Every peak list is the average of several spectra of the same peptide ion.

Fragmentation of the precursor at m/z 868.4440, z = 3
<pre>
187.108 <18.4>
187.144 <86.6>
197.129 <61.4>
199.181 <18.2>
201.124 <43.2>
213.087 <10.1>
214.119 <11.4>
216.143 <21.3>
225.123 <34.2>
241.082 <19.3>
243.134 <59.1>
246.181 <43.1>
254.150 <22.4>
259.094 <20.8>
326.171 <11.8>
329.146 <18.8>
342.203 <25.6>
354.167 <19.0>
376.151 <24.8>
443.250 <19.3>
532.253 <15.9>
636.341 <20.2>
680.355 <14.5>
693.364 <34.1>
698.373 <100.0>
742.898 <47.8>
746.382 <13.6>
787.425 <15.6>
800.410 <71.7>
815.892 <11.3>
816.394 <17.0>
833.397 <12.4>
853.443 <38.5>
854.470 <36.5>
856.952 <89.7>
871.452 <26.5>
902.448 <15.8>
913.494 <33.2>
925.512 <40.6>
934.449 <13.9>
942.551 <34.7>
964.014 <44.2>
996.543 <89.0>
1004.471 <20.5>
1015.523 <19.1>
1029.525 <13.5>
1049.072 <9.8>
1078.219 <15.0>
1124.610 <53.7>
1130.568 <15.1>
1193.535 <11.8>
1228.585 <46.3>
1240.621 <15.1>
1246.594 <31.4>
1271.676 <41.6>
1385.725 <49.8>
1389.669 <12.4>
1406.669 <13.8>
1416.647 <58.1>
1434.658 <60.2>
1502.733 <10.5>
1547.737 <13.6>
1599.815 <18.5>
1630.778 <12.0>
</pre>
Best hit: PYDMGITLLDVNFQAARPPEEVK 0.98
Explained intensity: 49%
Backbone bonds with an ion: 15 of 22
Organism: Escherichia coli
Order not fixed by the main ion series: P1-D3, G5-I6, P18-E21, V22-K23
Matched peaks: {"internal VN": 214.119, "internal EE-H2O": 241.082, "y2": 246.181, "internal EE": 259.094, "internal DVN": 329.146, "internal LLD": 342.203, "b3": 376.151, "internal TLLD": 443.250, "y11++": 636.341, "y12++": 693.364, "y6": 698.373, "y13++": 742.898, "y14++": 800.410, "y7": 854.470, "y15++": 856.952, "y16++": 913.494, "y8": 925.512, "y17++": 964.014, "y9": 996.543, "y19++": 1049.072, "y10": 1124.610, "y11": 1271.676, "y12": 1385.725, "y14": 1599.815}

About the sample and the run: Derived from Escherichia coli. MS/MS fragmentation: HCD.